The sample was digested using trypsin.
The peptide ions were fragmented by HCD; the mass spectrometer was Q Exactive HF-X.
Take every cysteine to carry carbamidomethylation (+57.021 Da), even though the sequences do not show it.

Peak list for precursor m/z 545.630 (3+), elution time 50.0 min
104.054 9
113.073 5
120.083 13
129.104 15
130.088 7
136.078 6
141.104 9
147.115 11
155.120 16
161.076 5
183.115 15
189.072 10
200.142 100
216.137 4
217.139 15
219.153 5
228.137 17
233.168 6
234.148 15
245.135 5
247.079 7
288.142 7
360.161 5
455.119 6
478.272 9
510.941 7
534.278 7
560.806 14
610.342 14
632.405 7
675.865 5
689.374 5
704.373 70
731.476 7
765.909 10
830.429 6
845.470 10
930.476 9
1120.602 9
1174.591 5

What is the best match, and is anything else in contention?
NIGMVFQRPNPFSK (confidence 0.99)

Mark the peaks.
Imm-M 104.05
Imm-F 120.08
y1-H2O 129.10
y1-NH3 130.09
y1 147.12
internal GM-CO 161.08
internal GM 189.07
a2 200.14
y2-H2O 216.14
b2 228.14
y2 234.15
internal GMV 288.14
y4 478.27
y9 2+ 560.81
y10 2+ 610.34
y11 2+ 675.87
y6 689.37
y12 2+ 704.37
y7 845.47
y9 1120.60

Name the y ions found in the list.
y1, y2, y4, y6, y7, y9, y10, y11 and y12.

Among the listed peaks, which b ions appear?
b2.